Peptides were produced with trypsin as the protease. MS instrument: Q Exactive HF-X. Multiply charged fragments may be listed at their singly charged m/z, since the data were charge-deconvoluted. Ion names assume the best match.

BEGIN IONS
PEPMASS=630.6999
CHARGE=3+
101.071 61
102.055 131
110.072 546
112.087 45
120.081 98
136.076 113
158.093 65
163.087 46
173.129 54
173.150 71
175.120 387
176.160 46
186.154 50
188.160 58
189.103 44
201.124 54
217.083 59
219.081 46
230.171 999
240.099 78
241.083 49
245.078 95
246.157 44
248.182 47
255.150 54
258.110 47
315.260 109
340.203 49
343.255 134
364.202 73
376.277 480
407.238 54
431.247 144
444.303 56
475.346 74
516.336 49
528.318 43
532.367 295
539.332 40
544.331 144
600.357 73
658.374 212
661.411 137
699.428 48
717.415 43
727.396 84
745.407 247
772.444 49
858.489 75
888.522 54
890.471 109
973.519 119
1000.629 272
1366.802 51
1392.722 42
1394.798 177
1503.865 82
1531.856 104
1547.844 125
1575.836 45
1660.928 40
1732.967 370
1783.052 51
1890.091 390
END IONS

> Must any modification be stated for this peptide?
Yes. Reportable: a TMT 6/10/11-plex tag on the N-terminus and a TMT 6/10/11-plex tag on K8.

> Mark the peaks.
175.120 y(1) +R, 246.157 y(2) +A, 1000.629 y(6), 1547.844 y(11), 343.255 b(1) +[TMT6plex]-I, 444.303 b(2) +T, 890.471 b(6), 1394.798 b(8) +FK[TMT6plex], 1531.856 b(9) +H, 858.489 b(11)^2 +LA, 158.093 y(1)-NH3, 315.260 a(1), 1366.802 a(8), 1503.865 a(9), 1890.091 precursor, 102.055 imm. E, 110.072 imm. H, 112.087 imm. R-NH3, 120.081 imm. F, 230.171 intact tag

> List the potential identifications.
[TMT6plex]-ITTTEDFK[TMT6plex]HLAR
Est. probability: 0.99